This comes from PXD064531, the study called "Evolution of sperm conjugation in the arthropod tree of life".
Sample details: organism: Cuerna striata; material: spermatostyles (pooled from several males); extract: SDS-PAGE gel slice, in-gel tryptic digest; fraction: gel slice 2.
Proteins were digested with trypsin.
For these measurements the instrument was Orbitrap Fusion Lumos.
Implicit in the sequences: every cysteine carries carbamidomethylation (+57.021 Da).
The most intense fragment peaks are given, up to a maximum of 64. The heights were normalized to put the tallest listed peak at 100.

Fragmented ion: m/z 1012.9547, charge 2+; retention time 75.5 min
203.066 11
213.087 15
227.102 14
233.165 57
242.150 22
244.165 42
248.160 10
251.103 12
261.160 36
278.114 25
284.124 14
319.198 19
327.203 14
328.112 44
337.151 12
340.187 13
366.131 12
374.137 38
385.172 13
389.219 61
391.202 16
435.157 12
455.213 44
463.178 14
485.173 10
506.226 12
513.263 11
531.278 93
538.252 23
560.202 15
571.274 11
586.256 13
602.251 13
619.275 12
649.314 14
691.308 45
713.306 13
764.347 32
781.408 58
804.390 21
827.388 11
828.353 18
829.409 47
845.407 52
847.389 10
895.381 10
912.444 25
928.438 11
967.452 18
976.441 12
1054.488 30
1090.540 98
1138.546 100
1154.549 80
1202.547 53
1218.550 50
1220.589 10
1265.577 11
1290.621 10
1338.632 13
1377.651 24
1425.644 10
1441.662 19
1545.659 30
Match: FLQM[+15.9949]SAEPEMPLEDM[+15.9949]PK, probability 95%
Elemental formula: C87H137N19O30S3
Calculated mass: 2023.8941 Da
Precursor mass error: +0.4 ppm
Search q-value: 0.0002
Precursor neutral mass: 2023.895 Da
Marked peaks: y2 at 244.17, y3 at 391.20, y4 at 506.23, y7 at 845.41, y8 at 976.44, y10 at 1202.55, b2 at 261.16, b3 at 389.22, y3-CH4SO at 327.20, y5-CH4SO at 571.27, y7-CH4SO at 781.41, y7-H2O at 827.39, y8-CH4SO at 912.44, y10-CH4SO at 1138.55, y12-CH4SO at 1338.63, a2 at 233.17, PLE internal at 340.19, SAEP internal at 385.17, M[+15.9949]SAE internal at 435.16, PLED internal at 455.21, PLEDM[+15.9949] internal at 602.25